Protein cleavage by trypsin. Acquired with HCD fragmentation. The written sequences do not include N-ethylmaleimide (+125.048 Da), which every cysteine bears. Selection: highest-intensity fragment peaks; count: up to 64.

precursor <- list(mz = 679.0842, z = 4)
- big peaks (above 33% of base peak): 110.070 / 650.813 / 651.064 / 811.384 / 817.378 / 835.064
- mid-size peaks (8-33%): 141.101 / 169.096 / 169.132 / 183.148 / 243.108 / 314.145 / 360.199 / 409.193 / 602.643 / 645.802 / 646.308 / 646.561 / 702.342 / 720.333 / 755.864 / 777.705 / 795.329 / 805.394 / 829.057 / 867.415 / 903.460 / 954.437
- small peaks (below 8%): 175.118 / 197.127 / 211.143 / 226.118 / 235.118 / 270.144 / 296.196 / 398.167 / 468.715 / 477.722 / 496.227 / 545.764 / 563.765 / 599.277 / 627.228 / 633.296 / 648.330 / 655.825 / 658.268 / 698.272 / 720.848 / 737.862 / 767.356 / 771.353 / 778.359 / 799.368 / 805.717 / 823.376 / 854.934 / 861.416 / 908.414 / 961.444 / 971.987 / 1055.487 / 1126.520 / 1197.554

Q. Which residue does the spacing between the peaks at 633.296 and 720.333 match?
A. The residue mass of serine (S) is 87.032, which matches the gap of 87.037.

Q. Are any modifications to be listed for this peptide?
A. None.

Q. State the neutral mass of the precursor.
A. 2712.308 Da, which is the difference m/z − 1.00728 multiplied by 4.

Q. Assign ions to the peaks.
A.
175.118	y1 +R
360.199	y3 +NA
633.296	y6 +SAD
720.333	y7 +S
817.378	y8 +P
409.193	y8^2+
954.437	y9 +H
477.722	y9^2+
1055.487	y10 +T
1126.520	y11 +A
563.765	y11^2+
1197.554	y12 +A
599.277	y12^2+
655.825	y13^2+ +L
755.864	y15^2+ +AE
805.394	y16^2+ +V
854.934	y17^2+ +V
903.460	y18^2+ +P
602.643	y18^3+
971.987	y19^2+ +H
648.330	y19^3+
777.705	y23^3+
811.384	y24^3+ +T
835.064	y25^3+ +A
867.415	y26^3+ +P
650.813	y26^4+
211.143	b2 +IP
771.353	b8
908.414	b9 +H
702.342	b14^2+
799.368	y8-H2O
468.715	y9-H2O^2+
183.148	a2
141.101	internal PA-CO
169.096	internal PA
169.132	internal PV-CO
197.127	internal PV
235.118	internal HP
270.144	internal PAT
296.196	internal PVV
110.070	immonium H
651.064	y26^4+ M+1

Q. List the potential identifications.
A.
1. IPATGESDHPVVAELAATHPSSADNAR: almost certain